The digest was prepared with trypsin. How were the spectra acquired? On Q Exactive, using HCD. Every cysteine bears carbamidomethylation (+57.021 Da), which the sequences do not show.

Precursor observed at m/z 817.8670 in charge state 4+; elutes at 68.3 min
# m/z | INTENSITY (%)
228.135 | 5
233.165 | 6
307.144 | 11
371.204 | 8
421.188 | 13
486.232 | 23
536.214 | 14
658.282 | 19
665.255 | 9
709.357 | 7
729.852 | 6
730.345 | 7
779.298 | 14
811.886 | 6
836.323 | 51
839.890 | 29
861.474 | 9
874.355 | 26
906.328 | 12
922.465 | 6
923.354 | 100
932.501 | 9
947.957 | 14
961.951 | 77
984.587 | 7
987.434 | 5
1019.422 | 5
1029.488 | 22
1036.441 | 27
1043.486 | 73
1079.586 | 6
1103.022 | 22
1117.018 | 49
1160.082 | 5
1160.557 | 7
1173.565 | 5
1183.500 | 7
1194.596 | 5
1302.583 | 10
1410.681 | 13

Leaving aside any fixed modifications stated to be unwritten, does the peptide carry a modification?
No modification to report.

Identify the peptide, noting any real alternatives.
RVDDGDSEISLDRYGPFYFISGNEDNCK
Confidence: 0.99
Competing matches: none

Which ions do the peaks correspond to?
923.354 (y8) | 961.951 (b17 2+) | 1043.486 (b18 2+) | 836.323 (y7) | 1117.018 (b19 2+) | 839.890 (b15 2+) | 1036.441 (y9) | 874.355 (b8) | 486.232 (b4) | 658.282 (b6) | 536.214 (y4) | 779.298 (y6) | 421.188 (y3) | 906.328 (y8-NH3) | 307.144 (y2) | 1302.583 (b12) | 665.255 (y5) | 371.204 (b3) | 1183.500 (y10) | 729.852 (b13 2+) | 1173.565 (b20 2+) | 987.434 (b9) | 1019.422 (y9-NH3)

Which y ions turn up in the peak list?
y2, y3, y4, y5, y6, y7, y8, y9 and y10.

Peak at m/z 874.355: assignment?
The ion observed at m/z 874.355 is b8. It represents the first 8 residues (RVDDGDSE), charge 1+.